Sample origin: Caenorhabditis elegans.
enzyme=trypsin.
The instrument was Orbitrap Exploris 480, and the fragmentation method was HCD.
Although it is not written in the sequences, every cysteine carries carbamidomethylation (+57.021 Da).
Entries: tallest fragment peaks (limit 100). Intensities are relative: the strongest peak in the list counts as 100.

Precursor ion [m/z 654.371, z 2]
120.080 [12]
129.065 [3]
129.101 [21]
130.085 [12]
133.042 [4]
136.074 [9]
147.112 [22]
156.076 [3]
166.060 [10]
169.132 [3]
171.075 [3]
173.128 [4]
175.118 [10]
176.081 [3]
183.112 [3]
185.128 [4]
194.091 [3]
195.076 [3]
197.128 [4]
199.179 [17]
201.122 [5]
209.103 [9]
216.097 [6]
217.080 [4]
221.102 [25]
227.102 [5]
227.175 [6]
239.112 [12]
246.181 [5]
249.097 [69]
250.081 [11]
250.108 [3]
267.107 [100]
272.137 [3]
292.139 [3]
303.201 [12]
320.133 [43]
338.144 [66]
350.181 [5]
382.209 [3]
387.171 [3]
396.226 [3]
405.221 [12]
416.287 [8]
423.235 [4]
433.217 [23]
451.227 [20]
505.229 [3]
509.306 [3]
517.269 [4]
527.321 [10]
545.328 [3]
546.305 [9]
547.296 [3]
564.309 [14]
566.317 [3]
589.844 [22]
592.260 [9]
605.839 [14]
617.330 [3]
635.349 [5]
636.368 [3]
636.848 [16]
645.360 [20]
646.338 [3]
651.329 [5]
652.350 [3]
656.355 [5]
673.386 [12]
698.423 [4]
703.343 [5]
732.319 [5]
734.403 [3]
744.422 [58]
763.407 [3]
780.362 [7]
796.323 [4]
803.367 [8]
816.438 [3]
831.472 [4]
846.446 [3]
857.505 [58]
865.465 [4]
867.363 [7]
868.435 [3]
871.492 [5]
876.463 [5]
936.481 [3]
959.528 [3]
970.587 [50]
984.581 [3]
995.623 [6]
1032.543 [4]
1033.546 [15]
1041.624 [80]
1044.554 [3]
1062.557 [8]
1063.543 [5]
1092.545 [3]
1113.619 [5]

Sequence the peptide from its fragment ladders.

The precursor's neutral mass is 1306.727 Da, given m/z 654.371 and charge 2+.

For the y series, read from the C-terminus and start from water plus a proton (19.018):
y1 147.112: +128.094 = K
y2 246.181: +99.069 = V
y3 303.201: +57.020 = G
y4 416.287: +113.086 = L/I
y5 545.328: +129.041 = a mass that would fit E
y6 673.386: +128.058 = Q
y7 744.422: +71.036 = A
y8 857.505: +113.083 = L/I
y9 970.587: +113.082 = L/I
y10 1041.624: +71.037 = A
MH+ exceeds the last y ion by 266.11, corresponding to possibly E + H (order not shown)

Here is the b series, read from the N-terminus and starting from a proton (1.007):
b2 267.107: +266.100 = possibly E + H (order not shown)
b3 338.144: +71.037 = A
b4 451.227: +113.083 = L/I
b5 564.309: +113.082 = L/I
b6 635.349: +71.040 = A
b7 763.407: +128.058 = Q
b ion 1062.557: +299.150 = possibly L/I + W (order not shown)
From: last b ion; to: whole peptide (MH+ - H2O); difference: 227.17 = possibly K + V (order not shown)

These singly charged ions give only part of the sequence: [gap 266.100]ALLAQ[gap 129.041]LGVK. Each L may be isoleucine.

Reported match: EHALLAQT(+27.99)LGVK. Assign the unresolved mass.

266.100 Da is EH, whose residues add up to 266.102.
129.041 Da is T(+27.99), whose residues add up to 129.043.
Peptide mass: 1306.725 Da (calculated).

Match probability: 90%
Fragment assignments: b2 (267.107) | y10 (1041.624) | b2-H2O (249.097) | b3 (338.144) | y8 (857.505) | y7 (744.422) | y9 (970.587) | b3-H2O (320.133) | b4-H2O (433.217) | y1 (147.112) | y11 2+ (589.844) | y1-H2O (129.101) | b4 (451.227) | p-H2O 2+ (645.360) | int LL-CO (199.179) | b5 (564.309) | a2 (239.112) | y1-NH3 (130.085) | y3 (303.201) | y6 (673.386) | y5-H2O (527.321) | int HA (209.103) | b5-H2O (546.305) | y4 (416.287) | b10 (1062.557) | int LL (227.175) | y6-NH3 (656.355) | y2 (246.181) | b6 (635.349) | int AL (185.128) | a4 (423.235) | b6-H2O (617.330) | b7 (763.407) | b10-H2O (1044.554) | y5 (545.328) | b7 2+ (382.209)